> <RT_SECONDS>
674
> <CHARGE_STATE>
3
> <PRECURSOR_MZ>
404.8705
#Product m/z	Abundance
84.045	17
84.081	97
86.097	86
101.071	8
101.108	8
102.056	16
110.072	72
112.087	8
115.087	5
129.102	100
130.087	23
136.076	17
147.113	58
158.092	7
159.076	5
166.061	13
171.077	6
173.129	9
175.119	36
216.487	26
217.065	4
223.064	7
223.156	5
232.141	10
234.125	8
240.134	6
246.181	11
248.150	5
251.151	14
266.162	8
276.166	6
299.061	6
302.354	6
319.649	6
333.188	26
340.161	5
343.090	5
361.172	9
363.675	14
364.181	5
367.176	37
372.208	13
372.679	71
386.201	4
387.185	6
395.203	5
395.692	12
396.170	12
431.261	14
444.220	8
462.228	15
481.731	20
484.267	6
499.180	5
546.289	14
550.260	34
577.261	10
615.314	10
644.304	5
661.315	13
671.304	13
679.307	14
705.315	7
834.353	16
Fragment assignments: 175.12 (y1); 232.14 (y2); 333.19 (y3); 462.23 (y4); 577.26 (y5); 705.32 (y6); 834.35 (y7); 481.73 (y8(2+)); 550.26 (y9(2+)); 367.18 (y9(3+)); 251.15 (b2); 158.09 (y1-NH3); 444.22 (y4-H2O); 223.16 (a2); 386.20 (KEQ internal); 395.20 (HKE internal); 84.05 (imm(E-H2O)); 84.08 (imm(K-NH3)); 86.10 (imm(L/I)); 101.07 (imm(Q)); 101.11 (imm(K)); 102.06 (imm(E)); 110.07 (imm(H)); 112.09 (imm(R-NH3))
Best candidate: IHKEQDETGR, 99%
Mods: none | Calculated monoisotopic mass: 1211.5895 Da | Precursor mass error: +0.2 ppm | Intensity explained: 49% | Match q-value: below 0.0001 | Protein: Uncharacterized protein (QR46_4765, A0A132NMI1) | Taxon: Giardia duodenalis | Residues whose order the peaks leave open: none

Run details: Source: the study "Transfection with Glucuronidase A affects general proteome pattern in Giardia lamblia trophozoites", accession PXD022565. The sample derives from Giardia duodenalis assemblage B. Sample details: strain: WBC6; material: trophozoites; genotype: wild type (untransfected); medium: modified TYI-S-33. The peptides result from digestion with trypsin. Note that the data were acquired on Q Exactive HF with HCD fragmentation.